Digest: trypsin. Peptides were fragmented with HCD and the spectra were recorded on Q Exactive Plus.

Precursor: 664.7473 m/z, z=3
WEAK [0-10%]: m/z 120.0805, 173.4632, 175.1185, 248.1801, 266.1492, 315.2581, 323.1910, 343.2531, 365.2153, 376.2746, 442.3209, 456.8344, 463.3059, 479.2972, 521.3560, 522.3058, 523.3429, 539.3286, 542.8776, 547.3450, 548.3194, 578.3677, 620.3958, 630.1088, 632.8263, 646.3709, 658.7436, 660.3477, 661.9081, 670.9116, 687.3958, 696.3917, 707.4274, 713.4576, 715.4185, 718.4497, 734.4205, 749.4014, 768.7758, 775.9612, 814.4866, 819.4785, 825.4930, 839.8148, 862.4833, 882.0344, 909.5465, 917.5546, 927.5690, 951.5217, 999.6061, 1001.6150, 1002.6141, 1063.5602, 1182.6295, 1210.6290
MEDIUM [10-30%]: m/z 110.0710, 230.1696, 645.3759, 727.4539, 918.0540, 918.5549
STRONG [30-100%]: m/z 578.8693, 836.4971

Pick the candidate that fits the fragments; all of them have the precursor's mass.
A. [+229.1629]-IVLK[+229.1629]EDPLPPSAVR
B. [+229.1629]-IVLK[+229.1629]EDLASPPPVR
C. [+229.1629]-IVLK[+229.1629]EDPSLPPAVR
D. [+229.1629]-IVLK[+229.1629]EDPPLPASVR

Answer: C

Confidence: firm
Peak annotations: {"y_1": 175.1185, "y_5": 539.3286, "y_8": 836.4971, "y_9": 951.5217, "y_12^2+": 775.9612, "y_13^2+": 825.4930, "b_1": 343.2531, "b_2": 442.3209, "b_4^2+": 456.8344, "b_5^2+": 521.3560, "b_6^2+": 578.8693, "b_8^2+": 670.9116, "b_9^2+": 727.4539, "y_5-NH3": 522.3058, "b_8-H2O^2+": 661.9081, "b_9-H2O^2+": 718.4497, "a_1": 315.2581, "prec-H2O^3+": 658.7436, "int PPA": 266.1492, "int PPAV": 365.2153, "int LK[+229.1629]ED": 715.4185, "tag ion": 230.1696}